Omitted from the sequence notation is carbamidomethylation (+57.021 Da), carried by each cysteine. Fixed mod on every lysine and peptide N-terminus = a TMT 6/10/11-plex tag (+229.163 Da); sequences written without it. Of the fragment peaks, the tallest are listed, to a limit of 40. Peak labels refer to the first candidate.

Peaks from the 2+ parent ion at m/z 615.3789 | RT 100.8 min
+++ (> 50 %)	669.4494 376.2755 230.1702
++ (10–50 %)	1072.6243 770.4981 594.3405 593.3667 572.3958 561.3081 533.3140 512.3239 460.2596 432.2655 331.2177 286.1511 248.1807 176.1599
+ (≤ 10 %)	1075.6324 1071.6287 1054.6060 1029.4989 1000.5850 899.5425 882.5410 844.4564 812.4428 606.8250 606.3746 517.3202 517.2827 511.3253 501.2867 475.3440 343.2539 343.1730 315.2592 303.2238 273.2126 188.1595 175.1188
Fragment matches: y1 +K 376.2755, y2 +V 475.3440, y3 +P 572.3958, y4 +P 669.4494, y5 +T 770.4981, y6 +E 899.5425, b1 +T 331.2177, b2 +E 460.2596, b3 +T 561.3081, a1 303.2238, a2 432.2655, a3 533.3140, parent-H2O^2+ 606.3746, whole tag 230.1702
Best candidate: TETPPVK
Chance of being right: 0.99
Modifications: only the fixed ones | Chemical formula: C50[13C]8H98N10[15N]2O16 | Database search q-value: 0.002 | Stretches of unproven order: none

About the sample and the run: This sample is of Homo sapiens origin. Recorded for this sample: material: lung tissue; clinical group: never-smoker lung adenocarcinoma without EGFR or ALK alteration; extract: tryptic peptides, high-pH reversed-phase fraction, global proteome; fraction: 13. Digestion enzyme: trypsin. How were the spectra acquired? On Q Exactive, using HCD.